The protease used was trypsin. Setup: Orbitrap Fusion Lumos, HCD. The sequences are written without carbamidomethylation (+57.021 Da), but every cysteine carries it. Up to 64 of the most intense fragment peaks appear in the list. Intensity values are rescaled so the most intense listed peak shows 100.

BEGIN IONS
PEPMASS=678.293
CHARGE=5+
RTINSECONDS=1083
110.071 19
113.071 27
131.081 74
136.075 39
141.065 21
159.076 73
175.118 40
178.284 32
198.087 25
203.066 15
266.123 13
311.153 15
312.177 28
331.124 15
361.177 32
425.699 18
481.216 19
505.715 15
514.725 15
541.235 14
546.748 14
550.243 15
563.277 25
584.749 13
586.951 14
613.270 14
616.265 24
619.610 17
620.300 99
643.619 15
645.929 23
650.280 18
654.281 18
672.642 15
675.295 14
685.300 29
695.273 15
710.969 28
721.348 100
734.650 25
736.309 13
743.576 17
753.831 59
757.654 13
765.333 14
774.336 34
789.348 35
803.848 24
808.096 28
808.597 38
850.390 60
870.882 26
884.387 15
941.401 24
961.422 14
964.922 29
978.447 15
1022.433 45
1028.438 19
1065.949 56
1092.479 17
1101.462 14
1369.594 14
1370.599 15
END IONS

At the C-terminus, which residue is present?
R (arginine).

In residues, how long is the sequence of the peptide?
Residue count: 35.

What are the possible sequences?
GTGDSERAPGGGGSASDSTYAHGNGYQETGGGHHR
Certainty: very strong

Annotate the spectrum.
721.348,y7
620.300,y6
131.081,a2
159.076,b2
850.390,y8
753.831,y14^2+
1065.949,y20^2+
1022.433,y19^2+
175.118,y1
136.075,imm Y
789.348,y15^2+
774.336,b8
361.177,y7^2+
685.300,y13^2+
964.922,y18^2+
312.177,y2
710.969,y20^3+
870.882,y16^2+
198.087,b3-H2O
734.650,y21^3+
563.277,y5
941.401,b21^2+
141.065,b2-H2O
110.071,imm H
481.216,y9-NH3^2+
425.699,y8^2+
1370.599,y13 13C
978.447,y9
331.124,b4
203.066,DS internal
550.243,b13^2+
643.619,y18^3+
961.422,y9-NH3
1369.594,y13
541.235,b13-H2O^2+
1101.462,y21^2+
266.123,AHG internal
584.749,b14-H2O^2+

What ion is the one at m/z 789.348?
mz=789.348; ion=y15^2+; description=the last 15 residues (AHGNGYQETGGGHHR), charge 2+